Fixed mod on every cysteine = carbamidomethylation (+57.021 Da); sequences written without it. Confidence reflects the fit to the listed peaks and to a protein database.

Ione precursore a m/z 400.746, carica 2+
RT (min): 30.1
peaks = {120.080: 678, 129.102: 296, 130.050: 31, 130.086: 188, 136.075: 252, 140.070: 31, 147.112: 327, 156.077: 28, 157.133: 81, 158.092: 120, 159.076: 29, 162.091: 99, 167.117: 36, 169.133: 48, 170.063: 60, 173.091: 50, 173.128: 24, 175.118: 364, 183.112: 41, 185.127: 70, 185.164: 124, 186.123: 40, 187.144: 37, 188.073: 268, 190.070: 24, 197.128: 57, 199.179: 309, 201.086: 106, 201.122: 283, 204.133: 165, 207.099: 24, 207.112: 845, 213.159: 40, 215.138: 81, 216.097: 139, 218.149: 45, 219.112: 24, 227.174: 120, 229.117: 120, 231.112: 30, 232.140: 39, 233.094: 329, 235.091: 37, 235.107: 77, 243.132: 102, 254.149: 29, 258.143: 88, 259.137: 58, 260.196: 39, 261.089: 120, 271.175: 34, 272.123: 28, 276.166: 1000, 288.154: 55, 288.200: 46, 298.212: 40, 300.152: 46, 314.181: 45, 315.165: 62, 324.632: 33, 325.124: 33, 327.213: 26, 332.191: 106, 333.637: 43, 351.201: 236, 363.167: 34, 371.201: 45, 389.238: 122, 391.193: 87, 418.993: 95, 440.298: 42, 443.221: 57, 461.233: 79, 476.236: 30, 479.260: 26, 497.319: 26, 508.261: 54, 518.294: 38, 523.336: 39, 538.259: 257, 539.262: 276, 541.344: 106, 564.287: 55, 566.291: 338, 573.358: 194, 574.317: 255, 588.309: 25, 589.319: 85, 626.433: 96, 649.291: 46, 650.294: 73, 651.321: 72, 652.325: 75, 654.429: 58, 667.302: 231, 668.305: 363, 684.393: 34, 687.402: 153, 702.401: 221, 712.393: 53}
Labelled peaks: 147.112 y(1) +K, 204.133 y(2) +G, 332.191 y(3) +Q, 461.233 y(4) +E, 574.317 y(5) +L, 687.402 y(6) +L, 227.174 b(2) +IL, 129.102 y(1)-H2O, 130.086 y(1)-NH3, 186.123 y(2)-H2O, 314.181 y(3)-H2O, 315.165 y(3)-NH3, 443.221 y(4)-H2O, 199.179 a(2)
Best match: ILLEQGK (0.45) / LLLEQGK (0.45) / other (0.10)
Mass alone cannot separate the I and L versions.
Precursor neutral mass: 799.477 Da

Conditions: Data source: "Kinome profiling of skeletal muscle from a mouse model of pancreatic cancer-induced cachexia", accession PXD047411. organism=Mus musculus. Sample conditions: strain: C57BL/6J; material: quadriceps muscle; extract: multiplexed kinase inhibitor bead enrichment. Enzyme used for proteolysis: trypsin. MS2 spectra: HCD, acquired on Q Exactive HF.